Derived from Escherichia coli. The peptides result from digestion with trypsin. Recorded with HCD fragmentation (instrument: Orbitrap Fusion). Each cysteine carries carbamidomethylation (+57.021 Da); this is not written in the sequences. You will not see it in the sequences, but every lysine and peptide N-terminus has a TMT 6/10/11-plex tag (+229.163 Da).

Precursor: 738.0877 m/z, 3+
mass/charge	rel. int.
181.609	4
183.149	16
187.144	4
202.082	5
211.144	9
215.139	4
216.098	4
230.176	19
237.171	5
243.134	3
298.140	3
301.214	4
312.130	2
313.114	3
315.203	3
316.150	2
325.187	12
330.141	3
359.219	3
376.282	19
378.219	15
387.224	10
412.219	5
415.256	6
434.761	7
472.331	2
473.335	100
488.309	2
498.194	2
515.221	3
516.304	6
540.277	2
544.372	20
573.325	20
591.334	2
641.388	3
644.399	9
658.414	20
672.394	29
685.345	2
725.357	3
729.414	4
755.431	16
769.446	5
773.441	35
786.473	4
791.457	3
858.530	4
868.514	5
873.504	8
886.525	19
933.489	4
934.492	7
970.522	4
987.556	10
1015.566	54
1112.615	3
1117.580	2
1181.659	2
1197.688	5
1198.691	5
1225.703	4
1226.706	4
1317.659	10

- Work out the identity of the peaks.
  376.28 [y1 +K]; 473.34 [y2 +P]; 237.17 [y2 2+]; 544.37 [y3 +A]; 658.41 [y4 +N]; 786.47 [y5 +Q]; 873.50 [y6 +S]; 987.56 [y7 +N]; 1197.69 [y9 +PI]; 301.21 [b1 +A]; 415.26 [b2 +N]; 516.30 [b3 +T]; 573.33 [b4 +G]; 672.39 [b5 +V]; 773.44 [b6 +T]; 886.53 [b7 +L]; 1015.57 [b8 +E]; 1112.62 [b9 +P]; 1225.70 [b10 +I]; 641.39 [y4-NH3]; 769.45 [y5-NH3]; 970.52 [y7-NH3]; 755.43 [b6-H2O]; 868.51 [b7-H2O]; 488.31 [a3]; 644.40 [a5]; 858.53 [a7]; 183.15 [internal-PI-CO]; 187.14 [internal-TL-CO]; 202.08 [internal-NS]; 211.14 [internal-PI]; 215.14 [internal-TL]; 216.10 [internal-NT]; 243.13 [internal-LE]; 330.14 [internal-NSQ]; 1198.69 [y9 M+1]; 1226.71 [b10 M+1]

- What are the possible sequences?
  ANTGVTLEPINSQNAPK
Confidence: very high, 99%
Other candidates: none in contention